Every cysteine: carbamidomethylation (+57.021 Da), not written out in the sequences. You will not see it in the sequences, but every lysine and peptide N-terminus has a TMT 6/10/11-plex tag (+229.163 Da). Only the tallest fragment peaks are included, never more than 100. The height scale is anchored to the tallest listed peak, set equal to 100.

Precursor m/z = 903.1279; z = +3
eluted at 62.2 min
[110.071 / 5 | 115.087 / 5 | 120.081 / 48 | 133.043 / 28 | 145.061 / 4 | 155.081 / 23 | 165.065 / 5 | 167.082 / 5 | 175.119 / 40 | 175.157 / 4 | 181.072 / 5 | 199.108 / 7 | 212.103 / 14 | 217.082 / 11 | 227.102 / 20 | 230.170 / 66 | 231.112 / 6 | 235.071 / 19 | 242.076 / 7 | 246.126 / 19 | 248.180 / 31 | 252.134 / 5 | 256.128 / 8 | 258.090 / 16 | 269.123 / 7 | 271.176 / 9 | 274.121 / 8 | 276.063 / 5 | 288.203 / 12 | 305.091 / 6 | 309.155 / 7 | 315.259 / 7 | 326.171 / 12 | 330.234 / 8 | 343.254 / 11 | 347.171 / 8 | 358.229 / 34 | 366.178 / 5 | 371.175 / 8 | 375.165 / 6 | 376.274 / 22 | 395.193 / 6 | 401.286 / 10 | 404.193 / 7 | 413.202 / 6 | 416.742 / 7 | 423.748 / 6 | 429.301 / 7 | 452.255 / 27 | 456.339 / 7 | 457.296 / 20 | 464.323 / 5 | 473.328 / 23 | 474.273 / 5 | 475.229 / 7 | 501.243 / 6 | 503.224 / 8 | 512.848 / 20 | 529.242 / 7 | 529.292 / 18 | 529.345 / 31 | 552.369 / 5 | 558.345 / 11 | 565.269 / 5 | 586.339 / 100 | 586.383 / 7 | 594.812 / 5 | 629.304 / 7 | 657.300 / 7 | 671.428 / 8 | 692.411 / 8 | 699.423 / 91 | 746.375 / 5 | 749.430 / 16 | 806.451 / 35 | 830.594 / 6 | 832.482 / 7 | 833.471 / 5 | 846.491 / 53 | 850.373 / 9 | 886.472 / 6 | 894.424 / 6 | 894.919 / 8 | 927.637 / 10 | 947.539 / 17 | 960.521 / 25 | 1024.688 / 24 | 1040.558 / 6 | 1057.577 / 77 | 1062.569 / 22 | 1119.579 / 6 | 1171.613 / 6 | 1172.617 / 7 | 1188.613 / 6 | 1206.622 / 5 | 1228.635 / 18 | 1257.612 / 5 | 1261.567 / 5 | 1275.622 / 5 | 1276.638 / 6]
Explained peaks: {"120.081": "imm(F)", "133.043": "imm(C(cam))", "145.061": "internal GS", "155.081": "internal PG", "175.119": "y1", "212.103": "internal NP", "217.082": "internal TD", "230.170": "tag ion", "246.126": "internal CL-CO", "252.134": "internal PGP", "269.123": "internal GNP", "271.176": "y2-NH3", "274.121": "internal CL", "288.203": "y2", "305.091": "internal GSC", "309.155": "internal PGPG", "330.234": "a1", "358.229": "b1", "366.178": "internal NPGP", "375.165": "internal PGGY", "401.286": "y3", "429.301": "a2", "452.255": "y9²⁺", "457.296": "b2", "503.224": "internal PGGYGA", "529.242": "internal PGPGGY", "529.292": "y11²⁺", "529.345": "y5", "558.345": "a3", "586.339": "b3", "671.428": "a4", "692.411": "y6", "699.423": "b4", "749.430": "y7", "806.451": "y8", "846.491": "b5", "886.472": "y9-NH3", "947.539": "b6", "960.521": "y10", "1040.558": "y11-NH3", "1057.577": "y11", "1062.569": "b7", "1119.579": "b8", "1171.613": "y12", "1172.617": "y12+i", "1188.613": "b9-H2O", "1206.622": "b9", "1228.635": "y13"}
First choice: QVEIFTDGSCLGNPGPGGYGAILR
Assignment confidence: 0.99
Formula: C116[13C]4H188N31[15N]O37S; Precursor error: -0.7 ppm; Matched intensity: 69%; Measured neutral mass: 2706.362 Da

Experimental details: Protease: trypsin.